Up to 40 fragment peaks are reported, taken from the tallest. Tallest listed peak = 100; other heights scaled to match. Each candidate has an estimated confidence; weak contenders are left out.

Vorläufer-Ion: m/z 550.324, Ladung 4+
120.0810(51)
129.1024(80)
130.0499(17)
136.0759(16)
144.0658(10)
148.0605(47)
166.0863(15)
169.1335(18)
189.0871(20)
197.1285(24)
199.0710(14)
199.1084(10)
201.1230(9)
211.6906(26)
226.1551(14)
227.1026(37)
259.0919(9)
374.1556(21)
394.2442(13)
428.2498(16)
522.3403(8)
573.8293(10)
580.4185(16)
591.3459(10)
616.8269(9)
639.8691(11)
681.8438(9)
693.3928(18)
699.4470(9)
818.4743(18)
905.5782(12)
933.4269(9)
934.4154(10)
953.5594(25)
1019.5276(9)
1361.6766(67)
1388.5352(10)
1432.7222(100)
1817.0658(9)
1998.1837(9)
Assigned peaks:
y1-18: 130.0499
y1: 148.0605
y2-18: 259.0919
y3: 374.1556
PPAK internal: 394.2442
b4: 428.2498
b11^2: 573.8293
PKKLI internal: 580.4185
y10^2: 591.3459
y11^2: 639.8691
b7: 693.3928
y8: 953.5594
ID: KVEAPPAKVPEVPKKLIPEE
Assignment confidence: highly likely
Modifications: none
Theoretical neutral mass: 2197.2722 Da
Protein match: Titin (TTN, Q8WZ42)
Observed mass: 2197.267 Da
Order not shown by the fragments: K1-A4, P5-A7, K8-V9, P13-I17, P18-E19

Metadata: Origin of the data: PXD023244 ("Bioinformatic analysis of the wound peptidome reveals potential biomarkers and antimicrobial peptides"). Species of origin: Homo sapiens. The sample: material: wound fluid; method: Q Exactive HF-X, label free, data-dependent acquisition. The peptides went into the measurement without being digested by a protease.